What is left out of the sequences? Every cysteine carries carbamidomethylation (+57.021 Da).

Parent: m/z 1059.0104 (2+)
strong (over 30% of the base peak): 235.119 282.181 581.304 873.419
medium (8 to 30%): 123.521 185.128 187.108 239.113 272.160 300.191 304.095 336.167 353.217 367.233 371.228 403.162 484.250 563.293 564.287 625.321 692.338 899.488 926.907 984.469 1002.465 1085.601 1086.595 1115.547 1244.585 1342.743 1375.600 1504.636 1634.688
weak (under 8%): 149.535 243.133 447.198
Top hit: VSIALEEMELEYEPHTIN, 0.99
Mods: none
Formula: C93H145N21O33S
Theoretical neutral mass: 2116.0034 Da
Mass error: +1.3 ppm
Intensity explained: 74%
Backbone bonds with an ion: 10 of 17
Termini: one end was not made by the enzyme
Stretches of unproven order: V1-S2, L5-E6, M8-E9, Y12-E13, H15-N18
Interpreted peaks:
- internal IA, 185.13
- b2, 187.11
- internal PH, 235.12
- internal HT, 239.11
- internal LE, 243.13
- internal SIA, 272.16
- b3-H2O, 282.18
- b3, 300.19
- internal PHT, 336.17
- b4-H2O, 353.22
- b4, 371.23
- y4, 484.25
- y5-H2O, 563.29
- y5-NH3, 564.29
- y5, 581.30
- y6-H2O, 692.34
- y7, 873.42
- b9-H2O, 984.47
- b9, 1002.47
- b10, 1115.55
- b11, 1244.59
- y11, 1375.60
- y12, 1504.64

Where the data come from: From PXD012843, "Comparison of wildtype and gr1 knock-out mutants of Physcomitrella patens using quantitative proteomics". The biological material was derived from Physcomitrium patens. Sample conditions: material: protonema; treatment: high light; time: 1 h; mixed genotypes: wild type background (plastid roGFP2 sensor line) and gr1 knockout. The peptides result from digestion with trypsin. Recorded with HCD fragmentation (instrument: Q Exactive).